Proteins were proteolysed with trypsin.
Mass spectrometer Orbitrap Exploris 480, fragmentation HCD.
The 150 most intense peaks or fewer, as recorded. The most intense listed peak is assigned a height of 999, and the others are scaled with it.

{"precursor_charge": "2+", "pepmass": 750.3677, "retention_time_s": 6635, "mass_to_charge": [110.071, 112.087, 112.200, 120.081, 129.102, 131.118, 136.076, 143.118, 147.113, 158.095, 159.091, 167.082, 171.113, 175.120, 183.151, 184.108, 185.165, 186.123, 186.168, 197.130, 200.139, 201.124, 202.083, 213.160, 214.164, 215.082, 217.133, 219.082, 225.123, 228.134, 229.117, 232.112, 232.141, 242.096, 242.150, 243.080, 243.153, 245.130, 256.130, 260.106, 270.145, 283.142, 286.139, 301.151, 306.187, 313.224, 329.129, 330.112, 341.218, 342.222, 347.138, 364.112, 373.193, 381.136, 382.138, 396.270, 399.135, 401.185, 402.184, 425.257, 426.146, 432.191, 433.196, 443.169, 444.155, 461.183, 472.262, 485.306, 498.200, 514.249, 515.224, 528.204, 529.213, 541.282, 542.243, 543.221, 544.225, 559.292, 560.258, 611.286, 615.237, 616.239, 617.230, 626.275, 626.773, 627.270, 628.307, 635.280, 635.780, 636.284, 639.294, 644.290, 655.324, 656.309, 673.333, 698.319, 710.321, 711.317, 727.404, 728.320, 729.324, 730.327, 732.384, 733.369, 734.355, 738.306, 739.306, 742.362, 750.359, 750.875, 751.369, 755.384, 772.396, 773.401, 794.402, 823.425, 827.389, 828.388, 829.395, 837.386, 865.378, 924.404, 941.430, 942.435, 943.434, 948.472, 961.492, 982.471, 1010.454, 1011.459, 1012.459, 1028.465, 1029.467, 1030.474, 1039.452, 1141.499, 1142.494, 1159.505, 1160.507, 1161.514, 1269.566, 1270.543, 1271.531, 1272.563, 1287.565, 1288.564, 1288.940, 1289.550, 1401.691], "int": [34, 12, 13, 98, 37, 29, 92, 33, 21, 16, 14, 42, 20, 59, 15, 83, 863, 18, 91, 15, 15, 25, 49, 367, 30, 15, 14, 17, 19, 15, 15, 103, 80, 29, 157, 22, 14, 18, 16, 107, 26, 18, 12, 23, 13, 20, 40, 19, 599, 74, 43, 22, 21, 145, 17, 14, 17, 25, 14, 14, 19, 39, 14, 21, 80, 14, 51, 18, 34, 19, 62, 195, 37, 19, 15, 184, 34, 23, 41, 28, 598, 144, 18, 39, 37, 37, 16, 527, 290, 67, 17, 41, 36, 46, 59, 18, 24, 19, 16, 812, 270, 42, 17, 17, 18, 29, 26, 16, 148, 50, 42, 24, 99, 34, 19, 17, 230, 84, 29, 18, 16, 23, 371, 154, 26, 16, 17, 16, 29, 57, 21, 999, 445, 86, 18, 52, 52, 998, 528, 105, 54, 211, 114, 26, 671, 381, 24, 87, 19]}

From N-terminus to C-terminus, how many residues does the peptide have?
The peptide has 13 residues.

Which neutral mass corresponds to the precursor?
In daltons, 1498.721, from (m/z − 1.00728) × 2.

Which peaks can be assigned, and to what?
175.120 (y1) | 232.141 (y2) | 381.136 (y3) | 528.204 (y4) | 615.237 (y5) | 728.320 (y6) | 827.389 (y7) | 941.430 (y8) | 1028.465 (y9) | 1159.505 (y10) | 1287.565 (y11) | 644.290 (y11^2+) | 213.160 (b2) | 341.218 (b3) | 472.262 (b4) | 559.292 (b5) | 673.333 (b6) | 772.396 (b7) | 158.095 (y1-NH3) | 364.112 (y3-NH3) | 924.404 (y8-NH3) | 1010.454 (y9-H2O) | 1141.499 (y10-H2O) | 1269.566 (y11-H2O) | 1270.543 (y11-NH3) | 635.280 (y11-H2O^2+) | 541.282 (b5-H2O) | 655.324 (b6-H2O) | 656.309 (b6-NH3) | 755.384 (b7-NH3) | 185.165 (a2) | 313.224 (a3) | 750.359 (p^2+) | 201.124 (LS internal) | 202.083 (SN internal) | 219.082 (MS internal) | 232.112 (QM-CO internal) | 242.150 (IQ internal) | 260.106 (QM internal) | 283.142 (SNV-H2O internal) | 301.151 (SNV internal) | 329.129 (QMS-H2O internal) | 347.138 (QMS internal) | 373.193 (IQM internal) | 432.191 (MSNV internal) | 461.183 (QMSN internal) | 112.087 (imm R-NH3) | 120.081 (imm F) | 186.168 (a2 isotope) | 214.164 (b2 isotope) | 243.153 (IQ internal isotope) | 342.222 (b3 isotope) | 382.138 (y3 isotope) | 433.196 (MSNV internal isotope) | 616.239 (y5 isotope) | 635.780 (y11-H2O^2+ isotope) | 636.284 (y11-H2O^2+ 2nd isotope) | 729.324 (y6 isotope) | 730.327 (y6 2nd isotope) | 773.401 (b7 isotope) | 828.388 (y7 isotope) | 829.395 (y7 2nd isotope) | 942.435 (y8 isotope) | 943.434 (y8 2nd isotope) | 1029.467 (y9 isotope) | 1030.474 (y9 2nd isotope) | 1142.494 (y10-H2O isotope) | 1160.507 (y10 isotope) | 1161.514 (y10 2nd isotope) | 1288.564 (y11 isotope)

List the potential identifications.
#1 VIQMSNVLSFC(mmts)GR (99%)